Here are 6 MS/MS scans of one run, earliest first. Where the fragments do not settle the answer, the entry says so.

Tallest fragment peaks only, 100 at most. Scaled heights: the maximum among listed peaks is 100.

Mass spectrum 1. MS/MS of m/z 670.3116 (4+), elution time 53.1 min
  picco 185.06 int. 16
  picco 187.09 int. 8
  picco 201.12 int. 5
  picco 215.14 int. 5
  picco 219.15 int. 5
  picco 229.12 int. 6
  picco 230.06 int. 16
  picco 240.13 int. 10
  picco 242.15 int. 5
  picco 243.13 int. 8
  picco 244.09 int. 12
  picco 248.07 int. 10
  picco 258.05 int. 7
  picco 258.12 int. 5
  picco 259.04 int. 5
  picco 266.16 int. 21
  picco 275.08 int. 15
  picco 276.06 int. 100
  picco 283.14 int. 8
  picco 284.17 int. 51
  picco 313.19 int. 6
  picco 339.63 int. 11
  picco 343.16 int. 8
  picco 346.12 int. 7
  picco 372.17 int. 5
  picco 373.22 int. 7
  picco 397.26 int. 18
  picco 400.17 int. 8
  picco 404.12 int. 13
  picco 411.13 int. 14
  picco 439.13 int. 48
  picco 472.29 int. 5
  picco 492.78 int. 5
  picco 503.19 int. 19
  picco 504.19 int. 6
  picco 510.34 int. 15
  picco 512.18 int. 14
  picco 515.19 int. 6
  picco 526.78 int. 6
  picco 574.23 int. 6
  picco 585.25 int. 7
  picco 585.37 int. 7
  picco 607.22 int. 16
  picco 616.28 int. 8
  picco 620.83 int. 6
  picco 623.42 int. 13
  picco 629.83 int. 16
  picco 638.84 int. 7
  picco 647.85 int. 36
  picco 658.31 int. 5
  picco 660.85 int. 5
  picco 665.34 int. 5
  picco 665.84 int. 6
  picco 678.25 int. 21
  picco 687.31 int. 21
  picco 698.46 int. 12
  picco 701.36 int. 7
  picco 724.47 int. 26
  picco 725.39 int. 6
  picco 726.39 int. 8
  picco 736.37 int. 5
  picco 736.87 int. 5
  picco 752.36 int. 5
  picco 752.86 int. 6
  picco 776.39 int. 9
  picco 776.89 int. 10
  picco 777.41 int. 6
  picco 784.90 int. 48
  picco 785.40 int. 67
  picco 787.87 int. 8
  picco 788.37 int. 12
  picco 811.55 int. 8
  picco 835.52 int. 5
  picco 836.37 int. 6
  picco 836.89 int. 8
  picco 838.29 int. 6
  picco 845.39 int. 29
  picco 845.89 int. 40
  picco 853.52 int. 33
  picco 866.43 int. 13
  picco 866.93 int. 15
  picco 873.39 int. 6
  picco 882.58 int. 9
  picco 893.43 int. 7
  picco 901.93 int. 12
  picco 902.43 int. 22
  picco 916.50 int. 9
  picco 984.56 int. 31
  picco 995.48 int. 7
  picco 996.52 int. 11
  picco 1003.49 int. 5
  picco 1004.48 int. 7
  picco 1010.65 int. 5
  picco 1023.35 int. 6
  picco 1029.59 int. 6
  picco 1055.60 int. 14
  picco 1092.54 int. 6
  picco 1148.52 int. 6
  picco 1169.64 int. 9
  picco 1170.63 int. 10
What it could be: {"C[Carbamidomethyl]NEVIAWLDAN[Deamidated]QLADKEEYEHK as its M+2 isotope": "tentative, 50%", "C[Carbamidomethyl]NEVIAWLDANQLADKEEYEHK as its M+3 isotope": "speculative, 30%", "C[Carbamidomethyl]NEVIAWLDANQ[Deamidated]LADKEEYEHK as its M+2 isotope": "speculative, 10%"}
Deamidation and a 13C precursor both add about 1 Da.
Protein's organism: Psylliodes chrysocephalus | Measured neutral mass: 2677.217 Da (M+2 peak)
Matched peaks (best match):
b2-NH3: 258.05
y2-H2O: 266.16
b2: 275.08
y2: 284.17
b3: 404.12
b4: 503.19
b5: 616.28
b6: 687.31
y12(2+): 752.86
y13(2+): 788.37
y14-H2O(2+): 836.89
y14(2+): 845.89
b7: 873.39
y15-H2O(2+): 893.43
y15(2+): 902.43
y16(2+): 995.48
y9: 1148.52

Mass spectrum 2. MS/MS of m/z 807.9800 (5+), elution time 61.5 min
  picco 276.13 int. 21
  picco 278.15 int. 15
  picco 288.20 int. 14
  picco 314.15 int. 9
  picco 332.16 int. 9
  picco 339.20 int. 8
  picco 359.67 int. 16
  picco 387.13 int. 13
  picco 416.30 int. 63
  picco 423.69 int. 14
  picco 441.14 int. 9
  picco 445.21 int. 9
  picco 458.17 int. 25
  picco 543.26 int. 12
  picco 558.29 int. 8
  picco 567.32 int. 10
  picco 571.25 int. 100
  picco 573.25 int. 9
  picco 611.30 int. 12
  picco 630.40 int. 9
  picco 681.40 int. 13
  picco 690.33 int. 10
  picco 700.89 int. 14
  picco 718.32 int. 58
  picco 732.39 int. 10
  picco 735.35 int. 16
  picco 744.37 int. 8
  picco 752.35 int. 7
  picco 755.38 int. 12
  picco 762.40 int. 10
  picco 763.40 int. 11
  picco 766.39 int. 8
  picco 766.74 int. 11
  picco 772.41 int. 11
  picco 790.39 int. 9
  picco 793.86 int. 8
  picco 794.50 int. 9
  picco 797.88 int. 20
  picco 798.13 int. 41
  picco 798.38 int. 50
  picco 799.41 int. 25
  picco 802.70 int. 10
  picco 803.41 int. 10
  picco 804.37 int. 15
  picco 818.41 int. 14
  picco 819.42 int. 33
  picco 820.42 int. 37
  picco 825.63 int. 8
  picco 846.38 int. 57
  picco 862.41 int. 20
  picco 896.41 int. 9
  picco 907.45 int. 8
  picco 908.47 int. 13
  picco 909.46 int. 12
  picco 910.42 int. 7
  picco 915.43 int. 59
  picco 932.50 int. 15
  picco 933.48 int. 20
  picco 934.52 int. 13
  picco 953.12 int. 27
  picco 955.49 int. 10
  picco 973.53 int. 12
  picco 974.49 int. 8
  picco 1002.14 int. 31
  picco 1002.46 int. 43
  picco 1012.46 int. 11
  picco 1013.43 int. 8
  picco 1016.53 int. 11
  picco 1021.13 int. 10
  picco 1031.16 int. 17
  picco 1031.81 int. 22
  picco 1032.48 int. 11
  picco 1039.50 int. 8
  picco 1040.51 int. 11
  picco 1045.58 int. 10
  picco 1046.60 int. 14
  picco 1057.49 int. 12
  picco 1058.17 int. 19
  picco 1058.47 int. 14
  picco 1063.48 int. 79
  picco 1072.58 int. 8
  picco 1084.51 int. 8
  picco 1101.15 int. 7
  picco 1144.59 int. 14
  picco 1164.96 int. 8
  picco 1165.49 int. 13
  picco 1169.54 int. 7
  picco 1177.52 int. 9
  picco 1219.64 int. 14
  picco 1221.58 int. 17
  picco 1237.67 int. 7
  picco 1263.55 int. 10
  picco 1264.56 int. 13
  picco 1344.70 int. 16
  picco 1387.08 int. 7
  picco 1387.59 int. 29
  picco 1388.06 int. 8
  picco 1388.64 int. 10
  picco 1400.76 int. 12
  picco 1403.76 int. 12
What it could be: {"C[Carbamidomethyl]PEALFQPSFLGMEAAGIHETTYNSIM[Oxidation]KC[Trioxidation]DVDIRK": "speculative, 20%", "C[Carbamidomethyl]PEALFQPSFLGM[Oxidation]EAAGIHETTYNSIMKC[Trioxidation]DVDIRK": "speculative, 20%", "anything else": "tentative, 60%"}
Positional isomers that this scan does not fully resolve.
Measured neutral mass: 4034.864 Da
Matched peaks (best match):
internal PSF-H2O: 314.15
internal PSF: 332.16
b3: 387.13
y3: 416.30
b4: 458.17
a5: 543.26
internal PEALF: 558.29
b5: 571.25
y5: 630.40
a6: 690.33
b6: 718.32
parent-H2O(5+): 804.37
b7: 846.38
y7: 896.41
b9-H2O: 1012.46
b9-NH3: 1013.43
y27(3+): 1031.81

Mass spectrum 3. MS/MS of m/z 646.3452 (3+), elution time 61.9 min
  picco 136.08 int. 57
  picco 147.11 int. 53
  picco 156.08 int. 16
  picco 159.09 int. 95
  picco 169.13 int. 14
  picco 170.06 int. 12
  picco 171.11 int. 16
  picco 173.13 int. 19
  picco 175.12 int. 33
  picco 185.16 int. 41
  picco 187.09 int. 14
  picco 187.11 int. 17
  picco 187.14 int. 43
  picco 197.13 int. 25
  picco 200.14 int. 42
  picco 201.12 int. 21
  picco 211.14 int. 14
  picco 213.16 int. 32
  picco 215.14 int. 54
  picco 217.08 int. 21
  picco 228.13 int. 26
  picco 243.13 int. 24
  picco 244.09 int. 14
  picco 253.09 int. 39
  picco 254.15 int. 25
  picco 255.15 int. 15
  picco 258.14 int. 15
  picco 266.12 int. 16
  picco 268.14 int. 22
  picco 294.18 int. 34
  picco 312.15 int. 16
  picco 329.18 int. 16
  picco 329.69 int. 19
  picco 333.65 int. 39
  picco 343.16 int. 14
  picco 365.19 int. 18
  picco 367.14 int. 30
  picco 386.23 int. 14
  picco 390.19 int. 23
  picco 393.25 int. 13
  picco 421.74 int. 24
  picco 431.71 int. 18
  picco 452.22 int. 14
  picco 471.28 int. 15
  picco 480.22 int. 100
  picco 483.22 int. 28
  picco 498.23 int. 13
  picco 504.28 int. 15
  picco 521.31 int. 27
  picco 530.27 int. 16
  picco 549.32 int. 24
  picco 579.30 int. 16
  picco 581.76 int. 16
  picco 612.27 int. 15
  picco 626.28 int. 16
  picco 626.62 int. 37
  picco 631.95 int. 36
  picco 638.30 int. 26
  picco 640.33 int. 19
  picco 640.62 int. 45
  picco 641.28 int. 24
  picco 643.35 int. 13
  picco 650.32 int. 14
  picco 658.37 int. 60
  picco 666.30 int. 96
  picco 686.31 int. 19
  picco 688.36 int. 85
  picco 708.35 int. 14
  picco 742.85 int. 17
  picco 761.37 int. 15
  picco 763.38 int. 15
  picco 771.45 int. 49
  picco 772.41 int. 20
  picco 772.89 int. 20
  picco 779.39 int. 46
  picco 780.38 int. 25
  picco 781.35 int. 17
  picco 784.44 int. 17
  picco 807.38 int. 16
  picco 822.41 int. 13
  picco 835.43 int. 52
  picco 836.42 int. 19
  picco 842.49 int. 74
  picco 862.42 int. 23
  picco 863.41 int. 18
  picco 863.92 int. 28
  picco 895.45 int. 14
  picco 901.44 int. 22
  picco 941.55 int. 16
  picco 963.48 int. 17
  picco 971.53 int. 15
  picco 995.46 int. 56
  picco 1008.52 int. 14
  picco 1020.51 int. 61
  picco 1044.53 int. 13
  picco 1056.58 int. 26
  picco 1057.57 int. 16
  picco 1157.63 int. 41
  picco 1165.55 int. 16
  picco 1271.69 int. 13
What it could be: {"HDNLWLTDVALHQVFK as its M+1 isotope": "firm, 99%"}
Monoisotopic mass: 1935.0003 Da | Protein's organism: Psylliodes chrysocephalus | Measured neutral mass: 1936.014 Da (M+1 peak)
Matched peaks:
y1: 147.11
immonium W: 159.09
internal VA: 171.11
internal LT-CO: 187.14
y3(2+): 197.13
internal NL-CO: 200.14
internal LT: 215.14
internal TD: 217.08
internal NL: 228.13
b2: 253.09
internal HQ: 266.12
y2: 294.18
y5(2+): 329.69
b5(2+): 333.65
internal DNL: 343.16
internal HQV: 365.19
b3: 367.14
y6(2+): 386.23
b6(2+): 390.19
y3: 393.25
y7(2+): 421.74
b7-H2O(2+): 431.71
a4: 452.22
y8(2+): 471.28
b4: 480.22
b8(2+): 498.23
y4-NH3: 504.28
y4: 521.31
a5: 638.30
parent-NH3(3+): 640.33
y5: 658.37
b5: 666.30
b12(2+): 708.35
b6-H2O: 761.37
b13-H2O(2+): 763.38
y6: 771.45
b6: 779.39
y7: 842.49
b7-H2O: 862.42
b7-NH3: 863.41
b15(2+): 895.45
y8: 941.55
b8: 995.46
y9: 1056.58
y10: 1157.63
b10: 1165.55

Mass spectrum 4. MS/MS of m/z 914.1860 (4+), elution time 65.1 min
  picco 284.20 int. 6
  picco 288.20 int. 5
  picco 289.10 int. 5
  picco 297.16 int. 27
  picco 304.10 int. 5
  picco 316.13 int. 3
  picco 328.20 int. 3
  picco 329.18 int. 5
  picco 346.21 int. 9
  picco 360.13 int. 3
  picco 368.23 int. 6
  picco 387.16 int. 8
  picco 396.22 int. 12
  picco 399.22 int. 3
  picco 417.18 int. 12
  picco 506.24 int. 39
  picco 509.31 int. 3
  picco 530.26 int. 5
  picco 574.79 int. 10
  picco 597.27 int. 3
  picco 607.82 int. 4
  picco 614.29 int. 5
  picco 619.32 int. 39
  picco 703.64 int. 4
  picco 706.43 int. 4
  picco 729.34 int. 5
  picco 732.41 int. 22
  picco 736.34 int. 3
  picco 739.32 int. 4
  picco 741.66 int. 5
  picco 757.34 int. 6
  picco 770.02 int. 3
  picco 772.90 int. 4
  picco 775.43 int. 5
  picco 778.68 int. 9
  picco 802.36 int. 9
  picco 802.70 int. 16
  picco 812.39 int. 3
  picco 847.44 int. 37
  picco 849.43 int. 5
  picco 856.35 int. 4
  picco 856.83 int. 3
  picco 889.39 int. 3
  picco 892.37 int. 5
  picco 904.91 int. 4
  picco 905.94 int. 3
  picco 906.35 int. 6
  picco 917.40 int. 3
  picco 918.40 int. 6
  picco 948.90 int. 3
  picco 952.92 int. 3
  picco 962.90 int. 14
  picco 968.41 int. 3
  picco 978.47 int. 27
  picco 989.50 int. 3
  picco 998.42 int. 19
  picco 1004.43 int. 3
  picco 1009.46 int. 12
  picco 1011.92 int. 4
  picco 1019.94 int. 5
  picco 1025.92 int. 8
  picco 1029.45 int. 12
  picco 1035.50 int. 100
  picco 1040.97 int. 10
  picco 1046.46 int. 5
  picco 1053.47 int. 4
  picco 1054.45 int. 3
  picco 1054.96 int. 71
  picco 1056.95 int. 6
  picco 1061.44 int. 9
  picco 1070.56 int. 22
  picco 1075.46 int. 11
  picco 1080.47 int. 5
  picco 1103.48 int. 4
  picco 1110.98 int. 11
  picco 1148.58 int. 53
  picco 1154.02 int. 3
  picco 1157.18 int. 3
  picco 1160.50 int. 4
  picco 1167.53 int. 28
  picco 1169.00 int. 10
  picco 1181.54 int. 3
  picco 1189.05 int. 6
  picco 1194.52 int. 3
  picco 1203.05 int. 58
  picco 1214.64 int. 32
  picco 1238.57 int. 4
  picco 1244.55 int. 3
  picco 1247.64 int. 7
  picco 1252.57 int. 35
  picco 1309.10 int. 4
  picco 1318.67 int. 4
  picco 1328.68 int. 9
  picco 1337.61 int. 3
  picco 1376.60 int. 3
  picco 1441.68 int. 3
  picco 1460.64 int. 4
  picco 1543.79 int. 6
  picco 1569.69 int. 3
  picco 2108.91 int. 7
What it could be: {"AIVDC[Carbamidomethyl]GFEHPSEVQHEC[Carbamidomethyl]IPQAVIGMDILC[Carbamidomethyl]QAK as its M+2 isotope": "firm, 99%"}
Monoisotopic mass: 3650.6990 Da | Protein's organism: Psylliodes chrysocephalus | Measured neutral mass: 3652.715 Da (M+2 peak)
Matched peaks:
b3: 284.20
internal C[Carbamidomethyl]Q: 289.10
internal PQA: 297.16
internal GMD: 304.10
y3-H2O: 328.20
y3-NH3: 329.18
y3: 346.21
internal C[Carbamidomethyl]QA: 360.13
internal PQAV: 396.22
b4: 399.22
internal IGMD: 417.18
y4: 506.24
internal PQAVI: 509.31
y10(2+): 574.79
y5: 619.32
b18(3+): 703.64
y6: 732.41
b20(3+): 778.68
b21(3+): 802.36
b21(3+) iso1: 802.70
y7: 847.44
b16(2+): 918.40
y8: 978.47
b17(2+): 998.42
b9: 1029.45
y9: 1035.50
b18-NH3(2+): 1046.46
b18(2+): 1054.96
b19(2+): 1103.48
y10: 1148.58
b20(2+): 1167.53
b21-NH3(2+): 1194.52
b21(2+): 1203.05
y11: 1247.64
b22(2+): 1252.57
b23(2+): 1309.10
y12: 1318.67
b24(2+): 1337.61
b26(2+): 1460.64
y14: 1543.79
b14: 1569.69
b18: 2108.91

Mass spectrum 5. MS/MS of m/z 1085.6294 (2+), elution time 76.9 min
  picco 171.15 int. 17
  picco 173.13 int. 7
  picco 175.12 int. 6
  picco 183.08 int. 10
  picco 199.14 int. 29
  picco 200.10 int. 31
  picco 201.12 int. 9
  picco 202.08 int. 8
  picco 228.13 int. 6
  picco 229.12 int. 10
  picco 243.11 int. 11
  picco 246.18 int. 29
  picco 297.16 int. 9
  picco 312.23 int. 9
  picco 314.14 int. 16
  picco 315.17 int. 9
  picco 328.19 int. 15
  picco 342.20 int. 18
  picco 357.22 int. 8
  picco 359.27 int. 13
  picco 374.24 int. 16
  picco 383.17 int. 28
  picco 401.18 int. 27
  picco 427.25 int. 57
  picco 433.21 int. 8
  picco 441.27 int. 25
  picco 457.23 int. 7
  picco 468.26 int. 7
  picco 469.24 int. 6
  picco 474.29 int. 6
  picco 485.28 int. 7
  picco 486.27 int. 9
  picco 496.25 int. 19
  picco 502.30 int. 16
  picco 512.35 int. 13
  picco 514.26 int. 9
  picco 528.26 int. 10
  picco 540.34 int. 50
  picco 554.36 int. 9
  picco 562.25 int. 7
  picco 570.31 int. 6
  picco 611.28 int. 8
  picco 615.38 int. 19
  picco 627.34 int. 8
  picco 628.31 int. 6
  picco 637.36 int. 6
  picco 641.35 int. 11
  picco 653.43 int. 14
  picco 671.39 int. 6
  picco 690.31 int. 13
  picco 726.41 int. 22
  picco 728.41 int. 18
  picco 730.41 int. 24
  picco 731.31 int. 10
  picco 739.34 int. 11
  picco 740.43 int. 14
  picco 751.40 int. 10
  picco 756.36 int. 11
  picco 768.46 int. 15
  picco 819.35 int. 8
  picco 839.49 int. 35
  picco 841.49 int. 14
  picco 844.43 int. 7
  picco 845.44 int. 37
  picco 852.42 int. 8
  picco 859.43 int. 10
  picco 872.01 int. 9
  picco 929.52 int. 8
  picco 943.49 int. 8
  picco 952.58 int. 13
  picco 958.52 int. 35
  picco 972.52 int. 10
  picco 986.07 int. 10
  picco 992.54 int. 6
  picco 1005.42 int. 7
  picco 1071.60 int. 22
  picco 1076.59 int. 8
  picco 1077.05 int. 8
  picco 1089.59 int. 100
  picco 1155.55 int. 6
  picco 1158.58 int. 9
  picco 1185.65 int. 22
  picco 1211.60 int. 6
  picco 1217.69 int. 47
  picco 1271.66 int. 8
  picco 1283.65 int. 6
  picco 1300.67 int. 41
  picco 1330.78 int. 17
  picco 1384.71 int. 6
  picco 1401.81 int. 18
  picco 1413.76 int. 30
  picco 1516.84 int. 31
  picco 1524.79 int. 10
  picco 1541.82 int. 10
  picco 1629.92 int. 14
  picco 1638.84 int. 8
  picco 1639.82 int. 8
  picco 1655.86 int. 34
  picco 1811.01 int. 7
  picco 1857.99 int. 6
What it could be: {"VVIDLIDAIKPGAINYDLVK as its M+1 isotope": "firm, 99%"}
Monoisotopic mass: 2168.2457 Da | Protein's organism: Psylliodes chrysocephalus | Measured neutral mass: 2169.244 Da (M+1 peak)
Matched peaks:
a2: 171.15
b2: 199.14
y2: 246.18
b3: 312.23
internal VID: 328.19
internal IDL: 342.20
y3: 359.27
b4: 427.25
internal VIDL: 441.27
internal DLID: 457.23
y4: 474.29
a5: 512.35
b5: 540.34
y5: 637.36
b6: 653.43
y6: 751.40
b7: 768.46
b8: 839.49
y16(2+): 872.01
y17(2+): 929.52
b9: 952.58
y18(2+): 986.07
y9: 992.54
y10: 1089.59
y11: 1217.69
y12: 1330.78
y13: 1401.81
y14: 1516.84
y15: 1629.92
b17: 1811.01

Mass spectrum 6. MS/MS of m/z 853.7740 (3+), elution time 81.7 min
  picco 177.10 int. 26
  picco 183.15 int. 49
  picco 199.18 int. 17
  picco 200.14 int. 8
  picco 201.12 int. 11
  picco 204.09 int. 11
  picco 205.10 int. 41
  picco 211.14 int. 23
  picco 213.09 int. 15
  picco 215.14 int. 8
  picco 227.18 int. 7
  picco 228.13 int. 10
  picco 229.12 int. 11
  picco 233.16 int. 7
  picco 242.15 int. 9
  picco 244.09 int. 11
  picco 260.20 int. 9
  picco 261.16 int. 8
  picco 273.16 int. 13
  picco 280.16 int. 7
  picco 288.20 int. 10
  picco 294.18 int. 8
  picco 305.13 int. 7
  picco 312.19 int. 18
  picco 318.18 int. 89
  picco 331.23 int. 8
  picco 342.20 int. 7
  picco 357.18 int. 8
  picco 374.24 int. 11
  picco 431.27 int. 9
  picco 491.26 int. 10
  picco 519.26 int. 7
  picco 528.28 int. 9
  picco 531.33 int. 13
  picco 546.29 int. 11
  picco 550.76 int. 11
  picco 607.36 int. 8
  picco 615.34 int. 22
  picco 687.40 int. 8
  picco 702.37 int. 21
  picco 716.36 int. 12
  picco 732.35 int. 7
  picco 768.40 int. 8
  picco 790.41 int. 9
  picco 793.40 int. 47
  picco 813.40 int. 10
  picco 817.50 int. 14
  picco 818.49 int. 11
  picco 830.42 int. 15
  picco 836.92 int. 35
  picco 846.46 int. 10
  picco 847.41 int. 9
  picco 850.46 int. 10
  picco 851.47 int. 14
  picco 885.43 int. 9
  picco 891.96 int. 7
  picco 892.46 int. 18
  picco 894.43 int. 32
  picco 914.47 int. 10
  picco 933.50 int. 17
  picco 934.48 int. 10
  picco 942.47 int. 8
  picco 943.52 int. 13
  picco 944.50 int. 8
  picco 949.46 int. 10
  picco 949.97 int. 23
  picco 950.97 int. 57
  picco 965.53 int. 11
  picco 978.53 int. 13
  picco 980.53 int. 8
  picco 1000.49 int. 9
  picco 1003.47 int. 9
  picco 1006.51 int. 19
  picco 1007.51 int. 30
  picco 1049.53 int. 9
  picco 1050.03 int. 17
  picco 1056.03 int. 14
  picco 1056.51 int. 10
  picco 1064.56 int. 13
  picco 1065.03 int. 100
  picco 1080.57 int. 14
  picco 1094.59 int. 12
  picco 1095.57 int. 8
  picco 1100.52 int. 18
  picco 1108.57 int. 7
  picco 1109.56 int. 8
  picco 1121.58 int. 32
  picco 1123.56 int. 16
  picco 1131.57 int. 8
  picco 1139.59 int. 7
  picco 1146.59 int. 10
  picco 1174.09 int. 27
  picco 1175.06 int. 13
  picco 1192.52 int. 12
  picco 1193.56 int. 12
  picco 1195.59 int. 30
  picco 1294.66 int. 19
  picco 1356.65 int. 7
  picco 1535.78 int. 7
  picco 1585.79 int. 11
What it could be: {"GFLIN[Deamidated]LIDSPGHVDFSSEVTAALR": "firm, 99%"}
Monoisotopic mass: 2558.3017 Da | Precursor error: -0.6 ppm | Protein's organism: Psylliodes chrysocephalus | Measured neutral mass: 2558.300 Da
Matched peaks:
a2: 177.10
internal LI-CO: 199.18
internal VT: 201.12
b2: 205.10
internal LI: 227.18
internal IN[Deamidated]: 229.12
internal FL-CO: 233.16
internal FL: 261.16
y2: 288.20
b3: 318.18
internal LIN[Deamidated]: 342.20
internal FLI: 374.24
b4: 431.27
b5-H2O: 528.28
y5: 531.33
b5: 546.29
y13(2+): 716.36
y15(2+): 793.40
y16(2+): 836.92
y8: 846.46
y17-H2O(2+): 885.43
y17(2+): 894.43
y9: 933.50
y18-NH3(2+): 942.47
y18(2+): 950.97
y19(2+): 1007.51
y20-H2O(2+): 1056.03
b20-H2O(2+): 1056.51
y20(2+): 1065.03
y10: 1080.57
y21(2+): 1121.58
y11: 1195.59
y12: 1294.66
y15: 1585.79

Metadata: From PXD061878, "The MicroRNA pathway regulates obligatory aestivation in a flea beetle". The sample is from Psylliodes chrysocephalus. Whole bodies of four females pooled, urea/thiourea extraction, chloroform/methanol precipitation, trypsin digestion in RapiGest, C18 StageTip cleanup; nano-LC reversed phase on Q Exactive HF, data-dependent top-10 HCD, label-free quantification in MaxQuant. Experimental condition: material: whole body, adult females (pool of 4). The protease here was trypsin. Fragment ions were generated by HCD.